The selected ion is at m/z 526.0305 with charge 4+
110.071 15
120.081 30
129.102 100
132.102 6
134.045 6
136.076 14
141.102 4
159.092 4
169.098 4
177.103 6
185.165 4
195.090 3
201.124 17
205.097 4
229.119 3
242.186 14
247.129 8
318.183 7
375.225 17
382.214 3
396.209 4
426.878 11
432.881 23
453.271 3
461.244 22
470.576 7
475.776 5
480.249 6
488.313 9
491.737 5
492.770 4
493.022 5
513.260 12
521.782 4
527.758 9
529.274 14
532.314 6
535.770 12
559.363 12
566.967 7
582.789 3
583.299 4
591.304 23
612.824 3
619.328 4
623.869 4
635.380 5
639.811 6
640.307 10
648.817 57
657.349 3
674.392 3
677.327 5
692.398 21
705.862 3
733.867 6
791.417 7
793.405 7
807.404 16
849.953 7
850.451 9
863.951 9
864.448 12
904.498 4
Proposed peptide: RQCFRQYAKDIGFIKLD [almost certain, 99%]
Mods: none
Molecular formula: C95H149N27O25S
Monoisotopic mass: 2100.0939 Da
Error: -0.5 ppm
Matched intensity: 48%
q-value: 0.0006
Protein match: Small ribosomal subunit protein uS14 (RPS29, P62273)
Taxon: Homo sapiens
Assignments:
134.045 → y1
247.129 → y2
375.225 → y3
488.313 → y4
635.380 → y5
692.398 → y6
491.737 → b7++
591.304 → b9++
648.817 → b10++
432.881 → b10+++
470.576 → b11+++
733.867 → b12++
807.404 → b13++
863.951 → b14++
229.119 → y2-H2O
674.392 → y6-H2O
582.789 → b9-NH3++
639.811 → b10-H2O++
640.307 → b10-NH3++
177.103 → internal GF-CO
205.097 → internal GF
242.186 → internal IK
318.183 → internal IGF
120.081 → F immonium
136.076 → Y immonium
864.448 → b14++ isotope

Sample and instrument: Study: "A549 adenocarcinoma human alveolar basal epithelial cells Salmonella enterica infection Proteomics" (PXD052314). The study's record names Escherichia coli and Homo sapiens. Conditions of this sample: strain: A549; material: cells. The peptides were analyzed without enzymatic digestion. Fragmentation: HCD; instrument: Orbitrap Exploris 480.